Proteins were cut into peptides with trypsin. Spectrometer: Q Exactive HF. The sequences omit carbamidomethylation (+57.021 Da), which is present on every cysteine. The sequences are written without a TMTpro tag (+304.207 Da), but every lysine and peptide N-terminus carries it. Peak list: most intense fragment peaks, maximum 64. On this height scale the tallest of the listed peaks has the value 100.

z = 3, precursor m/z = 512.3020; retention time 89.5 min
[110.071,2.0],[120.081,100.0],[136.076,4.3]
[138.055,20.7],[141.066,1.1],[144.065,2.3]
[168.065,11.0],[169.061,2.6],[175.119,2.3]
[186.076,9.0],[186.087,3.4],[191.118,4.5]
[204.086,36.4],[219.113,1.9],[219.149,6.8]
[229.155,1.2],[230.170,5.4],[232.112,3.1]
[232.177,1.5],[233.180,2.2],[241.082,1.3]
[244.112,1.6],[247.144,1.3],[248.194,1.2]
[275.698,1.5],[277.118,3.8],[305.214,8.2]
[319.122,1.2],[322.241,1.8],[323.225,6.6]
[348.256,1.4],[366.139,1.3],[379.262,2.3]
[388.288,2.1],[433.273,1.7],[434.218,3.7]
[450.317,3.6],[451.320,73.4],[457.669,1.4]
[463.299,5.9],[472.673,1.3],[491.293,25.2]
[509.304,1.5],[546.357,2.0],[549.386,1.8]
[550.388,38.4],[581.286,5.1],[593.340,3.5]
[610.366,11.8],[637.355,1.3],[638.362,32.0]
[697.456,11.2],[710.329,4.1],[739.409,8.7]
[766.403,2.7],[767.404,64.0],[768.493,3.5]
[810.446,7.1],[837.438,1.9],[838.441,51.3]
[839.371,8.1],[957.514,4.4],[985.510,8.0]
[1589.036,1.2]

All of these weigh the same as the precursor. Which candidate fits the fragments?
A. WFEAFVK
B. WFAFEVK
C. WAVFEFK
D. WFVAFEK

WFEAFVK, choice A.

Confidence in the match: 99%
Annotation: 451.320 [y1+ +K] | 550.388 [y2+ +V] | 275.698 [y2++] | 697.456 [y3+ +F] | 768.493 [y4+ +A] | 491.293 [b1+ +W] | 638.362 [b2+ +F] | 767.404 [b3+ +E] | 838.441 [b4+ +A] | 985.510 [b5+ +F] | 463.299 [a1+] | 610.366 [a2+] | 739.409 [a3+] | 810.446 [a4+] | 957.514 [a5+] | 191.118 [int AF-CO] | 219.113 [int AF] | 219.149 [int FV-CO] | 247.144 [int FV] | 277.118 [int FE] | 120.081 [immonium F] | 305.214 [tag ion]